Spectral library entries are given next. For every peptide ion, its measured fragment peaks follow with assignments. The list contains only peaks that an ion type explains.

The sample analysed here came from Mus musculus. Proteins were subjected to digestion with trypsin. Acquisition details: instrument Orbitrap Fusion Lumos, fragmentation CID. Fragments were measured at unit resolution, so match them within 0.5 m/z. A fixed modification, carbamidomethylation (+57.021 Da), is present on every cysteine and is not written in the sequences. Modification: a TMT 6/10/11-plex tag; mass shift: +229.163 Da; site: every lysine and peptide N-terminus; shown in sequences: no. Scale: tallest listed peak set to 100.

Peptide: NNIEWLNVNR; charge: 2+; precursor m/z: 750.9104
272.07 ... 3 <y2-NH3>
344.21 ... 5 <b1>
458.32 ... 18 <b2>
502.25 ... 9 <y4>
543.32 ... 8 <a3>
571.32 ... 19 <b3>
672.28 ... 3 <a4>
700.26 ... 40 <b4>
742.25 ... 100 <p-H2O++>
784.46 ... 3 <y6-NH3>
801.28 ... 29 <y6>
886.38 ... 22 <b5>
930.48 ... 22 <y7>
999.39 ... 16 <b6>
1043.48 ... 9 <y8>
1113.54 ... 16 <b7>
1157.43 ... 11 <y9>
1212.61 ... 9 <b8>
1326.69 ... 14 <b9>
1327.60 ... 6 <b9 iso1>
Confidence in the match: confident

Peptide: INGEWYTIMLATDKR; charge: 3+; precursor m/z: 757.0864
266.78 ... 100 <y2++>
466.84 ... 10 <y6++>
532.33 ... 60 <y2>
533.33 ... 20 <y2 iso1>
538.56 ... 54 <b7-H2O++>
547.18 ... 17 <b7++>
588.97 ... 15 <y8++>
594.98 ... 57 <b8-H2O++>
643.36 ... 29 <b4>
748.54 ... 29 <y4>
751.48 ... 37 <p-H2O+++>
814.34 ... 29 <y11++>
819.52 ... 24 <y5>
820.57 ... 12 <y5 iso1>
964.45 ... 67 <y14++ or a6>
992.37 ... 16 <b6>
1048.50 ... 42 <b14++>
1063.66 ... 37 <y7>
1064.70 ... 17 <y7 iso1>
1075.51 ... 12 <b7-H2O>
1076.50 ... 22 <b7-NH3>
1093.54 ... 13 <b7>
1206.66 ... 14 <b8>
1207.70 ... 13 <b8 iso1>
1737.90 ... 17 <b13>
1738.90 ... 75 <y12-NH3>
1739.91 ... 11 <y12-NH3 iso1>
Confidence in the match: confident

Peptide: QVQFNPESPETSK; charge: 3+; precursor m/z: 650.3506
376.22 ... 31 <y1>
377.34 ... 6 <y1 iso1>
395.73 ... 88 <y5++>
430.27 ... 11 <y6-H2O++>
439.27 ... 41 <y6++>
463.30 ... 46 <y2>
472.18 ... 3 <b6++>
536.87 ... 26 <b7++>
552.27 ... 65 <y8++>
564.28 ... 30 <y3>
565.25 ... 4 <y3 iso1>
580.26 ... 54 <b8++>
585.31 ... 13 <b3>
609.49 ... 8 <y9++>
620.03 ... 10 <b9-H2O++>
684.39 ... 7 <b10-H2O++>
693.32 ... 20 <y4>
732.28 ... 15 <b4>
734.96 ... 8 <b11-H2O++>
743.76 ... 23 <b11++>
772.32 ... 7 <y5-H2O>
778.39 ... 30 <b12-H2O++>
787.42 ... 8 <b12++ or y12-H2O++>
790.34 ... 85 <y5>
791.42 ... 6 <y5 iso1>
846.34 ... 100 <b5>
847.35 ... 14 <b5 iso1>
877.40 ... 28 <y6>
1072.61 ... 29 <b7>
1103.52 ... 5 <y8>
1159.63 ... 80 <b8>
Confidence in the match: confident

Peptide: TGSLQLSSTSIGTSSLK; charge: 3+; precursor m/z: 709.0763
376.27 ... 62 <y1>
377.11 ... 4 <y1 iso1>
489.42 ... 46 <y2>
493.37 ... 5 <b8-H2O++>
543.75 ... 14 <b9-H2O++>
576.32 ... 26 <y3>
587.30 ... 34 <b10-H2O++>
643.82 ... 52 <b11-H2O++>
652.75 ... 11 <b11++>
663.34 ... 15 <y4>
681.27 ... 25 <b12++>
716.34 ... 5 <b5>
722.93 ... 5 <b13-H2O++>
731.93 ... 40 <b13++>
764.49 ... 11 <y5>
766.37 ... 52 <b14-H2O++>
775.36 ... 8 <b14++>
803.41 ... 21 <y6-H2O>
809.90 ... 47 <b15-H2O++>
821.47 ... 32 <y6>
829.37 ... 9 <b6>
866.52 ... 100 <b16-H2O++>
875.47 ... 19 <b16++>
1104.54 ... 4 <b9>
1173.66 ... 7 <b10-H2O>
Confidence in the match: confident